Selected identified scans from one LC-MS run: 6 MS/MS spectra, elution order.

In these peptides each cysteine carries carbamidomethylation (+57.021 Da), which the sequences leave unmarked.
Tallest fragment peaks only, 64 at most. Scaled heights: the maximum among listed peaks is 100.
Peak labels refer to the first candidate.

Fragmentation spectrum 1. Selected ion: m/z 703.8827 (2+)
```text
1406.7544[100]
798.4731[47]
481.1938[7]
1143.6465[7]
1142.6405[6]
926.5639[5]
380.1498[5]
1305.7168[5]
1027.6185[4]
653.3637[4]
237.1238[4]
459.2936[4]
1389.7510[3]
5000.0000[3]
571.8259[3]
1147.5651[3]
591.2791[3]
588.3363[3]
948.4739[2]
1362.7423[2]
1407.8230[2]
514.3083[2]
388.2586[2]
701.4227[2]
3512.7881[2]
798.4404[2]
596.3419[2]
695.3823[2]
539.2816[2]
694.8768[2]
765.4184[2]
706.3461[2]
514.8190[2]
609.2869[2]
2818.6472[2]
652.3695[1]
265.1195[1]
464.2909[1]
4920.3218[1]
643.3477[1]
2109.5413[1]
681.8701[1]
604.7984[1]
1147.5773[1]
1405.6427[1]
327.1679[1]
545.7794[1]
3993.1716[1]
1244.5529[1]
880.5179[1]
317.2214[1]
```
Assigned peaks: 317.2214 is y3 +GIK | 388.2586 is y4 +A | 459.2936 is y5 +A | 588.3363 is y6 +E | 701.4227 is y7 +I | 798.4731 is y8 +P | 926.5639 is y9 +K | 1027.6185 is y10 +T | 514.3083 is y10^2 | 1142.6405 is y11 +D | 571.8259 is y11^2 | 1305.7168 is y12 +Y | 653.3637 is y12^2 | 265.1195 is b2 +TY | 380.1498 is b3 +D | 481.1938 is b4 +T | 609.2869 is b5 +K | 706.3461 is b6 +P | 948.4739 is b8 +IE | 545.7794 is b10^2 +AA | 1147.5651 is b11 +G | 591.2791 is b5-H2O | 237.1238 is a2 | 694.8768 is p-H2O^2 | 1406.7544 is p | 539.2816 is internal-PIEAAG | 695.3823 is p-H2O^2 isotope | 1143.6465 is y11 isotope
Putative peptide: TYDTKPIEAAGIK (confidence 99%)

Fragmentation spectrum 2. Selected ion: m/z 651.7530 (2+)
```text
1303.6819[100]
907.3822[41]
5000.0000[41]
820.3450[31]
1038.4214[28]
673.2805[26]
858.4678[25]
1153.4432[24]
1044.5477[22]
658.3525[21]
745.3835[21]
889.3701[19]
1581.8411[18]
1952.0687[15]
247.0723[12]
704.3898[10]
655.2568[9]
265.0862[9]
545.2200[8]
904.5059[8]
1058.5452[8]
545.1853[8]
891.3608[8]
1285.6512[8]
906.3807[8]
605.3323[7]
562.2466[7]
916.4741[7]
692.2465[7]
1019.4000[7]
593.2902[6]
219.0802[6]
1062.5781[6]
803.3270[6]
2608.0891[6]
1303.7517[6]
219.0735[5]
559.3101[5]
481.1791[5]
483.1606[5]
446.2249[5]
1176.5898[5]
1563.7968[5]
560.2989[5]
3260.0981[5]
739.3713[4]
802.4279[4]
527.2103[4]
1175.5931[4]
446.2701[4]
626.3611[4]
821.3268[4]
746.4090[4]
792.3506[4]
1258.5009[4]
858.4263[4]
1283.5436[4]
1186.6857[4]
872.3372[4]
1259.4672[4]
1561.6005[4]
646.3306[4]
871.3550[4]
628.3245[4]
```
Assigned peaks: 265.0862 is y2 +DM | 483.1606 is y4 +SM | 545.2200 is b5 | 673.2805 is b6 +Q | 820.3450 is b7 +F | 907.3822 is b8 +S | 1038.4214 is b9 +M | 1153.4432 is b10 +D | 247.0723 is y2-H2O | 527.2103 is b5-H2O | 803.3270 is b7-NH3 | 889.3701 is b8-H2O | 792.3506 is a7 | 481.1791 is internal-FSMD
Putative peptide: KEGDDQFSMDM (confidence 99%)

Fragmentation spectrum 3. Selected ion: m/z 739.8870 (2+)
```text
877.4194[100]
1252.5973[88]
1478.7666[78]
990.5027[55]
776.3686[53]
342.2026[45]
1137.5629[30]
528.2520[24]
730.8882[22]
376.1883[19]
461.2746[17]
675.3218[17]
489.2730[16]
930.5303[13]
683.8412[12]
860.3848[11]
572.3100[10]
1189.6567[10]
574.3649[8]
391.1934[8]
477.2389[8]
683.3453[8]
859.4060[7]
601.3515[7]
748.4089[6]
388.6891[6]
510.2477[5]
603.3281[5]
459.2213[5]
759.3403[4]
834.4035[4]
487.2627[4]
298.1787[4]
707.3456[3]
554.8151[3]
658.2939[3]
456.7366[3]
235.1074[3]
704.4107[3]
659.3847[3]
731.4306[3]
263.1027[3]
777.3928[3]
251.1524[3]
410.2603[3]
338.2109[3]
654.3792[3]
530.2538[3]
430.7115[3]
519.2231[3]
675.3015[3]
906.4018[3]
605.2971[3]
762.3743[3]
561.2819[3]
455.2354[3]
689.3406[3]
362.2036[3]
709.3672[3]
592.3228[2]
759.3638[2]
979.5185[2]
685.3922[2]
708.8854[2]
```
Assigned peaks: 391.1934 is y3 +TDR | 528.2520 is y4 +H | 675.3218 is y5 +F | 776.3686 is y6 +T | 388.6891 is y6^2 | 877.4194 is y7 +T | 990.5027 is y8 +L | 1137.5629 is y9 +F | 1252.5973 is y10 +D | 683.3453 is y11^2 +I | 342.2026 is b3 +LID | 489.2730 is b4 +F | 510.2477 is y4-H2O | 658.2939 is y5-NH3 | 759.3403 is y6-NH3 | 859.4060 is y7-H2O | 860.3848 is y7-NH3 | 685.3922 is b6-H2O | 461.2746 is a4 | 730.8882 is p-H2O^2 | 1478.7666 is p | 235.1074 is internal-DF-CO | 263.1027 is internal-DF | 376.1883 is internal-IDF | 683.8412 is y11^2 isotope
Putative peptide: LIDFLTTFHTDR (confidence 99%)

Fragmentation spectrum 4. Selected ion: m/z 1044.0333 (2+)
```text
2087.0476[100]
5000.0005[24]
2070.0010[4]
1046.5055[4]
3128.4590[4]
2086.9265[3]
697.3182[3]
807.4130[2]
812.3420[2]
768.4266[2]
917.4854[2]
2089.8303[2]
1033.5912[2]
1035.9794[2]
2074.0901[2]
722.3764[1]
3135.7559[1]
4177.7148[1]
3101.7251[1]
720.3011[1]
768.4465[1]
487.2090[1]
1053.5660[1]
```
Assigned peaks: 807.4130 is y7 | 1033.5912 is y9 +LI | 697.3182 is b5 | 812.3420 is b6 +D | 2087.0476 is p
Putative peptide: KFEEYDLELITDTITEK (confidence 90%)

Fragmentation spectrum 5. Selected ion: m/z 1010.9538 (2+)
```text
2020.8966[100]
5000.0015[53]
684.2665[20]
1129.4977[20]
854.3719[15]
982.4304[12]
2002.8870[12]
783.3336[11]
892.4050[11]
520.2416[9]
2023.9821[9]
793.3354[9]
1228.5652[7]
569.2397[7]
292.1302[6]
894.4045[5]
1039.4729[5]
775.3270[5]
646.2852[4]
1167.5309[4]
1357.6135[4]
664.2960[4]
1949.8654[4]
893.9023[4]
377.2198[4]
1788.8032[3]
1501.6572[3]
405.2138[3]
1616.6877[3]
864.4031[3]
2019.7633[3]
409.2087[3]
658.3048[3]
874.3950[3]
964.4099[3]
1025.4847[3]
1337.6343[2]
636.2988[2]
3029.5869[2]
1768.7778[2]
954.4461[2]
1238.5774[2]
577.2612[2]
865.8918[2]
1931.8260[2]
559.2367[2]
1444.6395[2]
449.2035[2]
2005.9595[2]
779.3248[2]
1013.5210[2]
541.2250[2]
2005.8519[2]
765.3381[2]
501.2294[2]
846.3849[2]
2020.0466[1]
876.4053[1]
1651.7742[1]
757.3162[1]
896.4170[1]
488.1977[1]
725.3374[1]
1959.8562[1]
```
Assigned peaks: 409.2087 is y3 +FDK | 569.2397 is y4 +C | 684.2665 is y5 +D | 783.3336 is y6 +V | 854.3719 is y7 +A | 982.4304 is y8 +Q | 1129.4977 is y9 +F | 1228.5652 is y10 +V | 1357.6135 is y11 +E | 1444.6395 is y12 +S | 1501.6572 is y13 +G | 1616.6877 is y14 +D | 893.9023 is y16^2 +GL | 1949.8654 is y17 +Y | 292.1302 is b3 +AYG | 405.2138 is b4 +L | 520.2416 is b5 +D | 577.2612 is b6 +G | 664.2960 is b7 +S | 793.3354 is b8 +E | 892.4050 is b9 +V | 1039.4729 is b10 +F | 1167.5309 is b11 +Q | 1238.5774 is b12 +A | 1337.6343 is b13 +V | 1768.7778 is y16-H2O | 646.2852 is b7-H2O | 775.3270 is b8-H2O | 874.3950 is b9-H2O | 377.2198 is a4 | 636.2988 is a7 | 765.3381 is a8 | 2020.8966 is p | 449.2035 is internal-YGLD | 894.4045 is y16^2 isotope
Putative peptide: AYGLDGSEVFQAVDCFDK (confidence 99%)

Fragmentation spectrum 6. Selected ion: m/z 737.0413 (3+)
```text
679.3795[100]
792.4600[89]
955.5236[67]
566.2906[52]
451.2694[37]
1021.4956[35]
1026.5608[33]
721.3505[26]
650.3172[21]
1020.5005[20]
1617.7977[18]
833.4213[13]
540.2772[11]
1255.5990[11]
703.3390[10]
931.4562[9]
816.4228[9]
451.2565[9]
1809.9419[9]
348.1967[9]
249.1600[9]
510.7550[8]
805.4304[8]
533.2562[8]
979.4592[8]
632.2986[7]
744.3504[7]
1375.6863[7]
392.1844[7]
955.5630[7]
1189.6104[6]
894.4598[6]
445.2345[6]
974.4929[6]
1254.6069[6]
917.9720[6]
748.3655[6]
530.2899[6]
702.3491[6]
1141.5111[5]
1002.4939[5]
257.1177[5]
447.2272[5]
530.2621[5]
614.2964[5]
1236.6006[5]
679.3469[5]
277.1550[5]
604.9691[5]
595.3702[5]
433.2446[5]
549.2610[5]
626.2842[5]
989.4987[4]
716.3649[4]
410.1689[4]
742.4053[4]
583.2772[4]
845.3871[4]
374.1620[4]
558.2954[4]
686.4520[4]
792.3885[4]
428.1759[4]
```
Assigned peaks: 451.2694 is y3 +YIR | 566.2906 is y4 +D | 679.3795 is y5 +L | 792.4600 is y6 +L | 955.5236 is y7 +Y | 1026.5608 is y8 +A | 1189.6104 is y9 +Y | 1375.6863 is y11 +AD | 277.1550 is b2 +YL | 650.3172 is b6 | 721.3505 is b7 +A | 1020.5005 is b10 +LAD | 1254.6069 is b12 +YA | 549.2610 is y4-NH3 | 679.3469 is y11-H2O^2 | 447.2272 is b4-H2O | 632.2986 is b6-H2O | 703.3390 is b7-H2O | 816.4228 is b8-H2O | 1002.4939 is b10-H2O | 1236.6006 is b12-H2O | 249.1600 is a2 | 392.1844 is internal-LDY
Putative peptide: YLTSGQALADYAYLLDYIR (confidence 99%)

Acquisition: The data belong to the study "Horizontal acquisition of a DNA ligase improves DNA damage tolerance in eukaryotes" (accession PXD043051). The biological source of the sample is Adineta vaga. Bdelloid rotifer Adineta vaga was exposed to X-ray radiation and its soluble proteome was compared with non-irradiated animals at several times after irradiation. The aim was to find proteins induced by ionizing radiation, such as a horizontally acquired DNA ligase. Soluble protein extraction by Dounce lysis, dialysis, FASP tryptic digestion, nanoUHPLC (C18 25 cm) on timsTOF Pro (Bruker) nanoLC-MS/MS. Conditions of this sample: material: whole animal soluble protein extract. The digest was prepared with trypsin. The data come from timsTOF Pro.